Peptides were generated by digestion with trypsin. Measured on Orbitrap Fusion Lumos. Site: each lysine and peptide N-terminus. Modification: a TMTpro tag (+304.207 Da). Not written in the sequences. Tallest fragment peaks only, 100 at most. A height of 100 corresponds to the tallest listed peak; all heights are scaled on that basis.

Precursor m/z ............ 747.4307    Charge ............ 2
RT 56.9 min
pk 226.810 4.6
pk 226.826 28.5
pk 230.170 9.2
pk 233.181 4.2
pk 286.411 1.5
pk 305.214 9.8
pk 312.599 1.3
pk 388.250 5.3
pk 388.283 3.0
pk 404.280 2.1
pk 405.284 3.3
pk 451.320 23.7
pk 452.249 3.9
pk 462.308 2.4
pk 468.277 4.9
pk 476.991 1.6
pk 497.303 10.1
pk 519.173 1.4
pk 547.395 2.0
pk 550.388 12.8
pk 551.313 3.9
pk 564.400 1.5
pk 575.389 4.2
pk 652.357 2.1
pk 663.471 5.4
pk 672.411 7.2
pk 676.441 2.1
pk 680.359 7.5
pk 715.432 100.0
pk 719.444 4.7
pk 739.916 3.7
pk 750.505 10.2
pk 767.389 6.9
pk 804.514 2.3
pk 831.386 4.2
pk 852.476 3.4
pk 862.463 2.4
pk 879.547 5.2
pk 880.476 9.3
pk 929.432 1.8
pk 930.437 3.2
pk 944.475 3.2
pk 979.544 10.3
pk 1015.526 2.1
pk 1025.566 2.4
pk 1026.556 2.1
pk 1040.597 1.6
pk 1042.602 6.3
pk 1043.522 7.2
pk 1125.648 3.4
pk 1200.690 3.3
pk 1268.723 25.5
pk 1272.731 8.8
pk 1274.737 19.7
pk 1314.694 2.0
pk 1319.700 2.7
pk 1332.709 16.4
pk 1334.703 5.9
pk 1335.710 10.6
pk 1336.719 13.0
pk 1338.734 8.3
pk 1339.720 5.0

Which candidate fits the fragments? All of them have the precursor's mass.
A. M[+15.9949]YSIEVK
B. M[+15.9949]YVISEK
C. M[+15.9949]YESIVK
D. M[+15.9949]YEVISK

C = M[+15.9949]YESIVK. A count of matched b and y ions gives 7 for A, 5 for B, 9 for C and 6 for D.

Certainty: 99%
Assigned peaks:
- intact tag, 305.214
- y1, 451.320
- b1, 452.249
- y2, 550.388
- b2-CH4SO, 551.313
- y3, 663.471
- b3-CH4SO, 680.359
- prec-CH4SO++, 715.432
- y4, 750.505
- b4-CH4SO, 767.389
- b4, 831.386
- y5, 879.547
- b5-CH4SO, 880.476
- b5, 944.475
- b6-CH4SO, 979.544
- y6, 1042.602